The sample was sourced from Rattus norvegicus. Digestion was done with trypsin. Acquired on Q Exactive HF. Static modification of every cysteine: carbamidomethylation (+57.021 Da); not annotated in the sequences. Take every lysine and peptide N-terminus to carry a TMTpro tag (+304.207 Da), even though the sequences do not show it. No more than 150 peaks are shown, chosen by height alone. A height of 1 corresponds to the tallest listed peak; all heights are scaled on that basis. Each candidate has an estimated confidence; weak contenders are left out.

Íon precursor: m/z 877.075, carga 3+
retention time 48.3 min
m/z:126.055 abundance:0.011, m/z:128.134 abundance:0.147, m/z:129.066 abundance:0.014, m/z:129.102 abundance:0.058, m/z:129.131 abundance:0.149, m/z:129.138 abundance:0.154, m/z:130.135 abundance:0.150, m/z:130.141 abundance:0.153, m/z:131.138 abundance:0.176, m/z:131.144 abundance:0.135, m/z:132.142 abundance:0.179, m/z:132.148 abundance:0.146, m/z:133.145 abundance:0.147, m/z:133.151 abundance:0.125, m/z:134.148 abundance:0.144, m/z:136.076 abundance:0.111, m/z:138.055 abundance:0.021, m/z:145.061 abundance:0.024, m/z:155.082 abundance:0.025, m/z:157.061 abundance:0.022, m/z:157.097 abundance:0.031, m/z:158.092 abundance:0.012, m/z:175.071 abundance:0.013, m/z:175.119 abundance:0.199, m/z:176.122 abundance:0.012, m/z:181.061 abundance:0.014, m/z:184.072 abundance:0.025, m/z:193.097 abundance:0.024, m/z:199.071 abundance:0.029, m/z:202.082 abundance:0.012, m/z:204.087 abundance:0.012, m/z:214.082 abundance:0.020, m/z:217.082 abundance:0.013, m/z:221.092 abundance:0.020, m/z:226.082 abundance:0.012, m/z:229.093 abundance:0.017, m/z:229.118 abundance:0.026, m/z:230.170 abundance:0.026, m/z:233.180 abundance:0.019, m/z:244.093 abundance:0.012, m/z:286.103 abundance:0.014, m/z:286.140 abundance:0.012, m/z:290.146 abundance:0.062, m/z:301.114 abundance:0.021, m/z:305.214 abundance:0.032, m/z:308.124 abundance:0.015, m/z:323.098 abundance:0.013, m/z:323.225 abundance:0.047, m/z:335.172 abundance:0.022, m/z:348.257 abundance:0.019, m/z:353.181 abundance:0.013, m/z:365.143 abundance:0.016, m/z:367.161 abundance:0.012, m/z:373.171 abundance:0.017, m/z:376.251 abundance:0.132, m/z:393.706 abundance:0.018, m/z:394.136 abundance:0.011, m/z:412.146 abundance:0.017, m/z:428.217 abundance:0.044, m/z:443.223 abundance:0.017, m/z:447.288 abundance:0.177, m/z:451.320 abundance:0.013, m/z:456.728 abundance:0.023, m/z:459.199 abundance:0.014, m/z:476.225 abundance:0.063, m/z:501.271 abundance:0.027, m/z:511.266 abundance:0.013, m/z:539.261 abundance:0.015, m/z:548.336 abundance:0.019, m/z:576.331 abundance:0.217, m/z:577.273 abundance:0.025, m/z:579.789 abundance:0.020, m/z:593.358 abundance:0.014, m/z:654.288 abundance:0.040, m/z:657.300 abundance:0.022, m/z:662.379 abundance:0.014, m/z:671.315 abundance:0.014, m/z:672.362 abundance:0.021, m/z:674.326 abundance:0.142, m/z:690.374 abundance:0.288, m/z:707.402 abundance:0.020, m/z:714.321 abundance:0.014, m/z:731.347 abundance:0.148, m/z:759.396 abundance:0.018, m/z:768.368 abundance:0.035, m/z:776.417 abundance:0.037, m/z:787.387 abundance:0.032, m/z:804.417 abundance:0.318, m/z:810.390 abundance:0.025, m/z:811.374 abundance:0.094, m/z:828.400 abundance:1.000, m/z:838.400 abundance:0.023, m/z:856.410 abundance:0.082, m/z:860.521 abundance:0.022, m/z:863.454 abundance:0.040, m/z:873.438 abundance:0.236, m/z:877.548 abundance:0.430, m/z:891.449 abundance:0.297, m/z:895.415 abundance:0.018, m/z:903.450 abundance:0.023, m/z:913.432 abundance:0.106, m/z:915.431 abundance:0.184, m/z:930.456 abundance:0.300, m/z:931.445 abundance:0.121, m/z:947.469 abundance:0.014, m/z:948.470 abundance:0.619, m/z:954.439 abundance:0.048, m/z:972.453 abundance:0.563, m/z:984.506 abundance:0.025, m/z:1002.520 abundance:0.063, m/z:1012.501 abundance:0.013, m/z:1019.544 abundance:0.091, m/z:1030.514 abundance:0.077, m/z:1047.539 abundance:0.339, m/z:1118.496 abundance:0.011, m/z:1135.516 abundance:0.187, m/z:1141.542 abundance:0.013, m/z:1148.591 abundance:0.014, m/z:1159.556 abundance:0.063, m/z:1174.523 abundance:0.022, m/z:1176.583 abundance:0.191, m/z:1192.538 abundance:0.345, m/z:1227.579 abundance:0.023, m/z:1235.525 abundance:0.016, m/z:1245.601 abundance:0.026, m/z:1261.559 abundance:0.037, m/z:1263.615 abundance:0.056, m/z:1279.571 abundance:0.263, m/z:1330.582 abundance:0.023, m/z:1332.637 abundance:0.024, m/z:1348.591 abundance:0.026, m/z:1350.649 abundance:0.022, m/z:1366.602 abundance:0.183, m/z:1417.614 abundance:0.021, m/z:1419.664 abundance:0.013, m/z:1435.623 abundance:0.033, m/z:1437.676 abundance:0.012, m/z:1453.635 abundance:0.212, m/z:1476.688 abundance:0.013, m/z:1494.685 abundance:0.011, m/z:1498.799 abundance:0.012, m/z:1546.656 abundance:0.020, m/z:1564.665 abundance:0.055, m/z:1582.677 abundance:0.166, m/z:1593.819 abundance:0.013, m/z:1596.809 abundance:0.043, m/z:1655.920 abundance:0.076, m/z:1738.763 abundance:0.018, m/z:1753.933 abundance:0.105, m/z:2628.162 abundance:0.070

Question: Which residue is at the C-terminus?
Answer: R (arginine).

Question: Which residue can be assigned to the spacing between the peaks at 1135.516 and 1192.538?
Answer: The two peaks differ by 57.022; this matches glycine (G), residue mass 57.021.

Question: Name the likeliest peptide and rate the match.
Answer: AAENNSGVESSSGYGSPGPTWDR, probability 0.99

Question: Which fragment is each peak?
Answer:
- y1, 175.12
- y2, 290.15
- y3, 476.23
- y4, 577.27
- y5, 674.33
- y6, 731.35
- y7, 828.40
- y8, 915.43
- y9, 972.45
- y10, 1135.52
- y11, 1192.54
- y12, 1279.57
- y13, 1366.60
- y14, 1453.64
- y15, 1582.68
- y17, 1738.76
- b1, 376.25
- b2, 447.29
- b3, 576.33
- b4, 690.37
- b5, 804.42
- b6, 891.45
- b7, 948.47
- b8, 1047.54
- b9, 1176.58
- b10, 1263.62
- b11, 1350.65
- b12, 1437.68
- y1-NH3, 158.09
- y3-NH3, 459.20
- y5-NH3, 657.30
- y6-NH3, 714.32
- y7-H2O, 810.39
- y7-NH3, 811.37
- y9-H2O, 954.44
- y10-NH3, 1118.50
- y11-H2O, 1174.52
- y12-H2O, 1261.56
- y13-H2O, 1348.59
- y14-H2O, 1435.62
- y15-H2O, 1564.67
- b4-H2O, 672.36
- b5-NH3, 787.39
- b6-H2O, 873.44
- b7-H2O, 930.46
- b7-NH3, 931.45
- b8-NH3, 1030.51
- b9-NH3, 1159.56
- b10-H2O, 1245.60
- b11-H2O, 1332.64
- b12-H2O, 1419.66
- b13-H2O, 1476.69
- a1, 348.26
- a3, 548.34
- a4, 662.38
- a5, 776.42
- a6, 863.45
- a8, 1019.54
- a9, 1148.59
- internal-GV-CO, 129.10
- internal-SG, 145.06
- internal-PG, 155.08
- internal-SS-H2O, 157.06
- internal-GV, 157.10
- internal-SS, 175.07
- internal-NS-H2O, 184.07
- internal-GY-CO, 193.10
- internal-ES-H2O, 199.07
- internal-NS, 202.08
- internal-ES, 217.08
- internal-GY, 221.09
- internal-EN-H2O, 226.08
- internal-NN, 229.09
- internal-VE, 229.12
- internal-EN, 244.09
- internal-GVE, 286.14
- internal-SGY, 308.12
- internal-PGPT, 353.18
- internal-SGYG, 365.14
- internal-SGVE, 373.17
- internal-PGPTW, 539.26
- internal-PGPTWD, 654.29
- immonium Y, 136.08
- intact tag, 305.21
- tag reporter, 128.13
- tag reporter, 129.13
- tag reporter, 129.14
- tag reporter, 130.14
- tag reporter, 130.14
- tag reporter, 131.14
- tag reporter, 131.14
- tag reporter, 132.14
- tag reporter, 132.15
- tag reporter, 133.15
- tag reporter, 133.15
- tag reporter, 134.15
- y1 isotope, 176.12

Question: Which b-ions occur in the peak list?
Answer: b1, b2, b3, b4, b5, b6, b7, b8, b9, b10, b11 and b12.

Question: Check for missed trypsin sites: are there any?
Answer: The peptide contains none.